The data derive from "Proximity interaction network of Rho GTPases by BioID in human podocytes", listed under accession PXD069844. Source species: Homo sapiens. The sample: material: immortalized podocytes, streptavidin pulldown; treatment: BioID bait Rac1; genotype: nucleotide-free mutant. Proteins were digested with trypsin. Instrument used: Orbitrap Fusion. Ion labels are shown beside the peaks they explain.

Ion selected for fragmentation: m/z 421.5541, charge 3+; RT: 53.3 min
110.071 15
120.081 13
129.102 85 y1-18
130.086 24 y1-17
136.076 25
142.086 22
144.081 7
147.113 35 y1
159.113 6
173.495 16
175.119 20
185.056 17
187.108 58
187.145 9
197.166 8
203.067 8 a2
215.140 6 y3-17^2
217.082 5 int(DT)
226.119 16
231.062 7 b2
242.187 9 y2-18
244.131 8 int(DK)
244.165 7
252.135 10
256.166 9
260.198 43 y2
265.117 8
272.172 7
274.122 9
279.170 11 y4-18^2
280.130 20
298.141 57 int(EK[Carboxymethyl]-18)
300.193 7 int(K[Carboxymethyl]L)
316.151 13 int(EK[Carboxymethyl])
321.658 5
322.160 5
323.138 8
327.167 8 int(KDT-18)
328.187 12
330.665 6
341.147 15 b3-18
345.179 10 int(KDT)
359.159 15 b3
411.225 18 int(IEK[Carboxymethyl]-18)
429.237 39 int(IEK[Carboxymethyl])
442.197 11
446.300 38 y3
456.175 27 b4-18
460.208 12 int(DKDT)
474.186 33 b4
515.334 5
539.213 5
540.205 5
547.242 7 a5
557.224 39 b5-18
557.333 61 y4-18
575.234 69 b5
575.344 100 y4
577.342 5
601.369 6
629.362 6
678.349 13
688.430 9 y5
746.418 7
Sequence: DDKDTIEK[Carboxymethyl]LK - medium, 75% / something unlisted - very low, 25%